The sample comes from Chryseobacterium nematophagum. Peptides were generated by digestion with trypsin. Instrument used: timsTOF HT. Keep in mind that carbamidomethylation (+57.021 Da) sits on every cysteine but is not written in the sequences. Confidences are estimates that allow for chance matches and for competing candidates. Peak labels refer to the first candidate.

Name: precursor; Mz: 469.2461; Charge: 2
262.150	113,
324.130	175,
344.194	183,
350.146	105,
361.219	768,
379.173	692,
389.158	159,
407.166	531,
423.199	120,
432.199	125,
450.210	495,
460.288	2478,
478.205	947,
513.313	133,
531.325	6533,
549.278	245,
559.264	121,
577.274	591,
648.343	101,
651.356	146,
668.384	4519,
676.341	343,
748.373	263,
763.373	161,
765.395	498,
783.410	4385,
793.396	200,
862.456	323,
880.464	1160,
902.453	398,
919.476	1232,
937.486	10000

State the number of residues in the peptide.
The peptide is 9 residues long.

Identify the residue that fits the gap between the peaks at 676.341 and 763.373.
Delta = 87.032; match: serine (S) (residue mass 87.032).

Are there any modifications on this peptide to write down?
Yes, specifically deamidation on N3.

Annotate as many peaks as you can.
y2 +SR at 262.150; y3 +V at 361.219; y4 +V at 460.288; y5 +A at 531.325; y6 +H at 668.384; y7 +N(+0.98) at 783.410; y8 +P at 880.464; b4 at 407.166; b5 +A at 478.205; b6 +V at 577.274; b7 +V at 676.341; b8 +S at 763.373; y3-NH3 at 344.194; y5-H2O at 513.313; y6-NH3 at 651.356; y7-H2O at 765.395; y8-H2O at 862.456; b4-H2O at 389.158; b6-H2O at 559.264; a4 at 379.173; a5 at 450.210; a6 at 549.278; a7 at 648.343; precursor at 937.486; internal N(+0.98)HA at 324.130; internal PN(+0.98)H at 350.146; internal N(+0.98)HAV at 423.199

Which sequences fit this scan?
GPN(+0.98)HAVVSR 0.99

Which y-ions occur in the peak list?
y2, y3, y4, y5, y6, y7 and y8.